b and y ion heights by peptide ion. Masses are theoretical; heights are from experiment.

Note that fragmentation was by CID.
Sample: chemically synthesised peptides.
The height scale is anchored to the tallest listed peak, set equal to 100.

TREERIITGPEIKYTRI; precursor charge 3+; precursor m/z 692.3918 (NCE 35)
195.129 1 y3²⁺
258.156 10 b2
288.203 3 y2
336.675 25 b5²⁺
387.199 26 b3
389.251 28 y3
393.217 5 b6²⁺
397.250 10 y6²⁺
449.759 12 b7²⁺
500.283 10 b8²⁺
510.298 12 y8²⁺
516.241 30 b4
538.809 13 y9²⁺
552.314 33 y4
577.320 29 b10²⁺
589.332 14 y10²⁺
641.841 100 b11²⁺
672.342 80 b5
680.409 53 y5
698.383 10 b12²⁺
702.417 3 y12²⁺
762.431 34 b13²⁺
780.467 36 y13²⁺
785.426 6 b6
793.493 45 y6
843.962 16 b14²⁺
844.988 65 y14²⁺
894.486 12 b15²⁺
898.510 7 b7
909.510 47 y15²⁺
922.536 10 y7
972.537 4 b16²⁺
987.560 8 y16²⁺
999.558 3 b8
1019.588 17 y8
1056.580 1 b9
1076.610 19 y9
1153.632 4 b10
1177.658 16 y10
1282.675 1 b11
1290.742 6 y11
1395.759 1 b12
1403.826 3 y12

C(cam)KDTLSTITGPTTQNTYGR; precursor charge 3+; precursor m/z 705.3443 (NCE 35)
232.140 8 y2
289.133 1 b2
305.651 1 y5²⁺
353.165 1 b6²⁺
395.204 37 y3
403.689 5 b7²⁺
404.160 4 b3
420.204 2 y7²⁺
460.231 13 b8²⁺
470.728 2 y8²⁺
496.251 13 y4
505.208 4 b4
510.755 61 b9²⁺
519.254 100 y9²⁺
539.266 52 b10²⁺
547.765 50 y10²⁺
587.792 3 b11²⁺
598.289 64 y11²⁺
610.294 27 y5
618.292 16 b5
638.316 3 b12²⁺
654.831 6 y12²⁺
738.353 28 y6
748.871 14 y14²⁺
752.869 13 b14²⁺
805.413 1 y15²⁺
806.371 19 b7
809.891 14 b15²⁺
839.401 15 y7
860.415 20 b16²⁺
913.450 6 y17²⁺
919.455 36 b8
940.448 8 y8
941.946 18 b17²⁺
970.457 3 b18²⁺
977.497 1 y18²⁺
1020.503 48 b9
1037.501 82 y9
1077.525 46 b10
1094.522 45 y10
1195.570 25 y11
1275.625 1 b12
1308.654 1 y12

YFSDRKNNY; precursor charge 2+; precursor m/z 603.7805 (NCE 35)
182.081 1 y1
269.635 1 y4²⁺
296.124 4 y2
311.139 22 b2
347.685 6 y5²⁺
398.171 6 b3
399.201 3 b6²⁺
410.167 4 y3
448.715 37 y7²⁺
456.222 13 b7²⁺
513.198 38 b4
513.244 38 b8²⁺
522.249 100 y8²⁺
538.262 6 y4
669.299 8 b5
694.363 45 y5
797.394 25 b6
809.390 10 y6
896.422 78 y7
911.437 14 b7
1025.480 2 b8
1043.490 5 y8

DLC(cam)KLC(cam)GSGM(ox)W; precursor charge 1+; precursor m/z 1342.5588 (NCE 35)
389.149 12 b3
409.154 4 y3
496.186 5 y4
517.244 30 b4
553.208 7 y5
630.328 89 b5
713.238 73 y6
790.359 100 b6
826.322 58 y7
847.380 62 b7
934.412 54 b8
954.417 42 y8
991.434 28 b9
1114.448 21 y9
1138.469 39 b10
1227.532 30 y10

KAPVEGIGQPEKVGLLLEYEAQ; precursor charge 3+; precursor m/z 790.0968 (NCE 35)
297.192 1 b3
347.156 1 y3
348.208 1 b7²⁺
396.261 1 b4
440.748 1 b9²⁺
489.274 1 b10²⁺
510.219 6 y4
525.303 1 b5
553.796 1 b11²⁺
582.325 1 b6
617.843 2 b12²⁺
631.853 1 y11²⁺
639.262 8 y5
667.377 10 b13²⁺
695.409 5 b7
695.888 5 b14²⁺
696.374 4 y12²⁺
744.901 14 y13²⁺
752.346 21 y6
752.430 21 b8
808.930 15 y14²⁺
808.972 15 b16²⁺
837.441 1 y15²⁺
865.430 39 y7
865.514 39 b17²⁺
880.489 11 b9
922.494 2 y17²⁺
930.035 40 b18²⁺
978.514 1 y8
987.015 1 y18²⁺
1011.567 22 b19²⁺
1035.536 4 y9
1036.549 2 y19²⁺
1076.088 64 b20²⁺
1085.076 2 y20²⁺
1106.584 1 b11
1111.607 100 b21²⁺
1120.594 2 y21²⁺
1134.604 2 y10
1234.679 1 b12
1262.699 1 y11
1333.747 1 b13
1391.742 1 y12
1488.794 1 y13
1616.853 1 y14
1616.937 1 b16

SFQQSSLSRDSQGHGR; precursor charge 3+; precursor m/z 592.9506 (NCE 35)
175.119 1 y1
185.103 1 y3²⁺
232.140 2 y2
235.108 8 b2
321.159 4 y6²⁺
363.166 6 b3
369.199 3 y3
426.221 8 y4
456.723 6 y8²⁺
491.225 6 b4
500.239 16 y9²⁺
511.257 5 b9²⁺
554.279 10 y5
556.781 17 y10²⁺
568.770 2 b10²⁺
578.257 15 b5
600.297 14 y11²⁺
612.286 3 b11²⁺
641.311 5 y6
643.813 48 y12²⁺
665.289 3 b6
676.315 3 b12²⁺
704.826 3 b13²⁺
707.843 71 y13²⁺
756.338 6 y7
771.872 100 y14²⁺
773.356 25 b14²⁺
778.373 2 b7
801.866 3 b15²⁺
845.406 2 y15²⁺
865.405 1 b8
912.439 1 y8
999.471 1 y9
1021.506 1 b9
1136.533 2 b10
1223.565 1 b11
1351.624 1 b12
1408.645 1 b13

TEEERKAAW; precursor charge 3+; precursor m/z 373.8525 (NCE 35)
159.094 4 Imm-W
205.097 6 y1
231.098 19 b2
276.134 2 y2
316.187 4 y5²⁺
323.146 1 b5²⁺
360.140 4 b3
380.709 14 y6²⁺
387.193 1 b6²⁺
422.712 2 b7²⁺
445.230 100 y7²⁺
458.230 10 b8²⁺
475.266 1 y4
489.183 1 b4
509.751 61 y8²⁺
631.367 1 y5
760.410 1 y6
773.379 1 b6

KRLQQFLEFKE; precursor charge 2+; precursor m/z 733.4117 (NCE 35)
276.155 20 y2
285.203 1 b2
327.706 1 b5²⁺
333.179 1 y5²⁺
398.287 1 b3
401.240 1 b6²⁺
423.224 14 y3
457.782 2 b7²⁺
522.303 8 b8²⁺
526.346 6 b4
552.266 6 y4
591.314 1 y9²⁺
595.838 31 b9²⁺
654.405 10 b5
659.885 100 b10²⁺
665.350 5 y5
669.364 11 y10²⁺
801.473 12 b6
812.419 5 y6
914.557 29 b7
940.477 2 y7
1043.600 75 b8
1068.536 1 y8
1181.620 3 y9
1190.668 42 b9
1318.763 1 b10
1337.721 1 y10

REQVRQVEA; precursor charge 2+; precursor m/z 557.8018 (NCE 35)
219.098 2 y2
257.143 1 b4²⁺
286.151 10 b2
318.166 1 y3
335.193 24 b5²⁺
399.222 16 b6²⁺
414.210 8 b3
415.230 2 y7²⁺
446.225 2 y4
448.757 16 b7²⁺
513.278 100 b4
602.326 4 y5
669.379 11 b5
701.394 6 y6
797.438 1 b6
829.453 15 y7
896.506 1 b7
958.495 14 y8

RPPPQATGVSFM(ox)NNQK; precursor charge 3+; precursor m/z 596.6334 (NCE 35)
176.111 1 b3²⁺
195.111 1 y3²⁺
252.132 1 y4²⁺
254.161 7 b2
275.171 2 y2
288.666 1 b5²⁺
324.185 4 b6²⁺
325.650 1 y5²⁺
351.214 1 b3
374.709 8 b7²⁺
389.214 4 y3
399.184 11 y6²⁺
403.219 13 b8²⁺
442.700 30 y7²⁺
448.267 1 b4
452.754 100 b9²⁺
492.234 6 y8²⁺
496.270 64 b10²⁺
503.257 16 y4
520.745 9 y9²⁺
569.804 29 b11²⁺
571.269 9 y10²⁺
576.325 10 b5
606.788 2 y11²⁺
643.322 14 b12²⁺
647.362 7 b6
650.293 22 y5
700.343 11 b13²⁺
719.343 1 y13²⁺
748.410 12 b7
757.364 13 b14²⁺
767.870 8 y14²⁺
797.361 31 y6
805.432 14 b8
816.396 1 y15²⁺
821.394 33 b15²⁺
884.393 46 y7
904.500 18 b9
983.461 5 y8
991.532 5 b10
1040.483 5 y9
1138.600 1 b11
1141.531 1 y10
1212.568 1 y11
1285.636 1 b12

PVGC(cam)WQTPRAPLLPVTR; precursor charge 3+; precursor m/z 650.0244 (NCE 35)
197.128 1 b2
236.648 1 y4²⁺
254.150 1 b3
276.167 1 y2
293.190 1 y5²⁺
375.235 1 y3
398.258 1 y7²⁺
414.181 1 b4
472.288 2 y4
511.827 1 y9²⁺
560.353 7 y10²⁺
577.282 1 b10²⁺
585.372 1 y5
600.260 2 b5
610.877 7 y11²⁺
674.907 7 y12²⁺
682.351 1 b12²⁺
698.456 1 y6
728.318 1 b6
738.893 1 b13²⁺
767.946 13 y13²⁺
787.419 7 b14²⁺
795.509 2 y7
829.366 1 b7
836.953 7 b15²⁺
847.962 6 y14²⁺
866.546 3 y8
876.472 100 y15²⁺
887.477 1 b16²⁺
926.007 16 y16²⁺
926.419 16 b8
1022.647 1 y9
1082.520 1 b9
1153.557 1 b10
1348.806 1 y12
1363.694 1 b12
1476.778 1 b13
1534.885 1 y13
1672.899 1 b15

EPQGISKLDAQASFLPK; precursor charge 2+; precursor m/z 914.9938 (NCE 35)
355.161 1 b3
357.250 7 y3
412.183 1 b4
427.243 1 b8²⁺
431.245 1 y8²⁺
504.318 3 y4
520.275 1 b10²⁺
525.267 4 b5
545.301 1 y10²⁺
584.304 1 b11²⁺
591.350 8 y5
609.348 1 y11²⁺
612.299 2 b6
619.822 1 b12²⁺
652.864 2 y12²⁺
662.387 9 y6
663.338 5 b13²⁺
709.406 2 y13²⁺
737.917 12 y14²⁺
740.394 3 b7
790.446 6 y7
793.415 14 b15²⁺
801.946 20 y15²⁺
841.941 6 b16²⁺
850.473 100 y16²⁺
853.478 7 b8
861.483 34 y8
968.505 8 b9
976.510 26 y9
1039.542 3 b10
1089.594 29 y10
1167.600 2 b11
1217.689 14 y11
1238.638 3 b12
1304.721 41 y12
1325.670 2 b13
1417.805 2 y13
1472.738 3 b14
1474.826 10 y14
1585.822 16 b15
1602.885 1 y15
1682.875 1 b16

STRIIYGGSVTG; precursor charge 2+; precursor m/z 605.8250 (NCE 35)
177.087 6 y2
189.087 1 b2
276.155 2 y3
345.188 5 b3
363.187 1 y4
396.224 1 b7²⁺
420.209 2 y5
424.735 1 b8²⁺
458.272 3 b4
468.251 4 b9²⁺
477.230 13 y6
511.785 16 y10²⁺
517.785 23 b10²⁺
562.309 1 y11²⁺
568.309 100 b11²⁺
571.356 35 b5
640.294 25 y7
734.420 26 b6
753.378 3 y8
791.441 5 b7
848.462 6 b8
866.462 2 y9
935.495 10 b9
1022.563 4 y10
1034.563 47 b10
1135.611 1 b11

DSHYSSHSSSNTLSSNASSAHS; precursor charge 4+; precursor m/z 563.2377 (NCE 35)
201.093 3 y4²⁺
203.066 1 b2
243.109 2 y2
252.098 1 b4²⁺
272.109 1 b7³⁺
280.127 1 y6²⁺
301.119 1 b8³⁺
314.146 1 y3
337.149 1 y7²⁺
339.130 1 b6²⁺
340.125 1 b3
359.141 1 b10³⁺
380.665 4 y8²⁺
397.155 1 b11³⁺
401.178 9 y4
407.659 1 b7²⁺
424.181 8 y9²⁺
430.838 5 b12³⁺
451.175 1 b8²⁺
468.532 13 b13³⁺
480.723 2 y10²⁺
488.210 25 y5
494.691 1 b9²⁺
497.543 11 b14³⁺
503.188 2 b4
525.233 7 y16³⁺
526.554 2 b15³⁺
531.247 3 y11²⁺
538.207 7 b10²⁺
554.243 100 y17³⁺
559.247 1 y6
564.568 1 b16³⁺
588.247 53 b17³⁺
588.268 53 y12²⁺
590.221 2 b5
595.229 3 b11²⁺
617.258 8 b18³⁺
631.784 4 y13²⁺
645.753 51 b12²⁺
646.268 51 b19³⁺
669.947 2 b20³⁺
673.290 10 y7
675.300 2 y14²⁺
683.295 4 y20³⁺
702.295 20 b13²⁺
715.634 19 b21³⁺
718.816 1 y15²⁺
745.811 14 b14²⁺
760.322 3 y8
787.346 1 y16²⁺
814.311 1 b7
846.348 4 b16²⁺
847.354 12 y9
874.378 1 y18²⁺
881.867 1 b17²⁺
901.344 1 b8
925.383 1 b18²⁺
960.438 1 y10
988.375 1 b9
1024.439 1 y20²⁺
1075.408 1 b10
1189.450 1 b11
1290.498 1 b12